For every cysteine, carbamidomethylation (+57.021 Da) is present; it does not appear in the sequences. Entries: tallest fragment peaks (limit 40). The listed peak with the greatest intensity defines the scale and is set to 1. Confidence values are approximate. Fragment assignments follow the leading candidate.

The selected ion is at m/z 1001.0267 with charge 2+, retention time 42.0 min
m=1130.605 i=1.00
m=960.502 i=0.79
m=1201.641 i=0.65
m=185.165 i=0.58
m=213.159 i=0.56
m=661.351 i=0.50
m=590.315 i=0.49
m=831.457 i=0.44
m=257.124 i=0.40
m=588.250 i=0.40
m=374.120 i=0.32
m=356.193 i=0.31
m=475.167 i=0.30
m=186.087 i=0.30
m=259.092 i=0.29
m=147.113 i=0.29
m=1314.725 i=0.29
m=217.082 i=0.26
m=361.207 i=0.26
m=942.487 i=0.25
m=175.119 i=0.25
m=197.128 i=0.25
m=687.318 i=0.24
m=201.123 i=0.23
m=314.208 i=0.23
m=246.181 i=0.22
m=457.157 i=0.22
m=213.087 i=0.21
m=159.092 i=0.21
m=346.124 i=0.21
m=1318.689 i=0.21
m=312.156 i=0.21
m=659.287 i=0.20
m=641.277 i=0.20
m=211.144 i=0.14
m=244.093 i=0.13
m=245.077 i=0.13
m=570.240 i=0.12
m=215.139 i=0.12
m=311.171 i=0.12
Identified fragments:
147.11 → y1
185.17 → a2
197.13 → internal-LT-H2O
213.16 → b2
215.14 → internal-LT
217.08 → internal-TD
244.09 → internal-QD
245.08 → internal-DE
246.18 → y2
259.09 → internal-EE
314.21 → b3
346.12 → internal-TDE
361.21 → y3
374.12 → internal-DEE
475.17 → internal-TDEE
590.32 → y5
661.35 → y6
687.32 → b6
831.46 → y8
942.49 → y9-H2O
960.50 → y9
1130.61 → y11
1201.64 → y12
1314.73 → y13
Likeliest peptide: VLTDEELAGIEGLATQDVK (99%)
PTMs: none
Molecular formula: C86H145N21O33
Calculated monoisotopic mass: 2000.0314 Da
Error: +3.7 ppm
Matched intensity: 70%

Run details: Enzymatic digestion was performed using trypsin. Note that the data were acquired on Q Exactive with HCD fragmentation.